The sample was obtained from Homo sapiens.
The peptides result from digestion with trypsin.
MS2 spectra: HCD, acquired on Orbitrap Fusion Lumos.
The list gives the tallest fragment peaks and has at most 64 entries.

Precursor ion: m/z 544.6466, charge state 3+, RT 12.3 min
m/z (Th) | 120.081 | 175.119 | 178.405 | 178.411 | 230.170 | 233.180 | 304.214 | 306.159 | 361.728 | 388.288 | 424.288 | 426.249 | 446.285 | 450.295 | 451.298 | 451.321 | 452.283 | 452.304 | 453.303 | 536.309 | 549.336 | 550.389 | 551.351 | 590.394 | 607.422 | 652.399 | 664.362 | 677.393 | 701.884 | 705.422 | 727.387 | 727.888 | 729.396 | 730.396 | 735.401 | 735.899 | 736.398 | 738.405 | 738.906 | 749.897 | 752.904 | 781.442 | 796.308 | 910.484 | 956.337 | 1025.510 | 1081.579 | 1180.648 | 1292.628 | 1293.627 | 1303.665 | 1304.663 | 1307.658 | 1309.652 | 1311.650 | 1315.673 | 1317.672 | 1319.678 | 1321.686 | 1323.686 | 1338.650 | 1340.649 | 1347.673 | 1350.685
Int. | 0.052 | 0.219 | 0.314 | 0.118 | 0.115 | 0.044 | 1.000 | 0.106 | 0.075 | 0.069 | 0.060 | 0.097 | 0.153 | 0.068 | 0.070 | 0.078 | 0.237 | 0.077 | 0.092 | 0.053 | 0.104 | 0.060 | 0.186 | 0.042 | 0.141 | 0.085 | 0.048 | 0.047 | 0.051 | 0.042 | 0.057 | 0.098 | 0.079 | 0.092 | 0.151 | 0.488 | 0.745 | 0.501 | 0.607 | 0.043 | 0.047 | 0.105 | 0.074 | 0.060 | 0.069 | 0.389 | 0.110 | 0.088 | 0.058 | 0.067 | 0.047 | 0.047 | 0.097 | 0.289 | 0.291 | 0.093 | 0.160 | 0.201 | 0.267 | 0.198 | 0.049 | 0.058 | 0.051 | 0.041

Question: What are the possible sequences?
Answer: [TMTpro]-FVTEEDK[TMTpro]R 99%

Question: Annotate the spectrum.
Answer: 304.21 is y2^2, 1025.51 is b6, 452.28 is b1, 175.12 is y1, 551.35 is b2, 607.42 is y2, 1081.58 is y6, 781.44 is b4, 426.25 is y4^2, 1180.65 is y7, 652.40 is b3, 361.73 is y3^2, 424.29 is a1, 910.48 is b5, 120.08 is immonium F, 590.39 is y2-NH3, 705.42 is y3-NH3

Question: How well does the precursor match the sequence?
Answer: Calculated m/z: 544.6465; error: +0.2 ppm.

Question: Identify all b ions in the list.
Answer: b1, b2, b3, b4, b5 and b6.

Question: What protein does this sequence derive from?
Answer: Eukaryotic initiation factor 4A-II (EIF4A2, Q14240), residues 376 to 383.

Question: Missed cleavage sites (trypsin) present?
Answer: The count is 1, after K7.